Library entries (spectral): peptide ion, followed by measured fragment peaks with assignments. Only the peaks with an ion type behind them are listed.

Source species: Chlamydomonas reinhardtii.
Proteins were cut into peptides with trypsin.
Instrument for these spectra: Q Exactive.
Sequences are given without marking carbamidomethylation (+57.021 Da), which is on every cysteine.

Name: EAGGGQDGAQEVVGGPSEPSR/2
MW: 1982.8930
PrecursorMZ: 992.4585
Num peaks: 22
359.2070 4 y3+
488.2530 2 y4+
575.2810 7 y5+
654.2440 2 b8-H2O+
672.3290 8 y6+
729.3530 2 y7+
743.2840 10 b9+
786.3720 40 y8+
806.8920 4 y16++
853.3470 7 b10-H2O+
871.3470 4 b10+
885.4430 6 y9+
892.4100 4 y19++
983.9490 8 p-NH3++
984.5030 7 y10+
1099.4600 3 b12+
1100.4570 3 b12+ isotope
1198.5300 5 b13+
1241.6300 2 y12+
1312.5811 4 b15+
1369.6680 5 y14+
1983.9080 100 p+
Probability: 99%

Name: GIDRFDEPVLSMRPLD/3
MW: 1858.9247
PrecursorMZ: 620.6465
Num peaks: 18
344.1790 18 y3+
442.2350 13 b4+
514.2900 20 y9++
515.2510 23 b9++
614.6570 2 p-H2O+++
631.3290 11 y5+
718.3600 68 y6+
758.8850 15 b13++
831.4480 52 y7+
833.3780 19 b7+
845.4180 26 y14++
863.9470 11 b15++
864.4560 19 b15++ isotope
930.4370 81 b8+
1027.5610 12 y9+
1029.4990 24 b9+
1229.6190 91 b11+
1859.9430 100 p+
Probability: 99%

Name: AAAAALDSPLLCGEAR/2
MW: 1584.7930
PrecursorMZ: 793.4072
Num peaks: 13
356.1890 15 b5+
469.2760 10 b6+
584.3060 13 b7+
592.2530 43 y5+
615.8130 11 y11++
653.3140 15 b8-H2O+
686.8490 21 y13++
818.4180 13 y7+
915.4660 26 y8+
1002.5030 41 y9+
1117.5291 100 y10+
1230.6210 34 y11+
1301.6420 17 y12+
Probability: 99%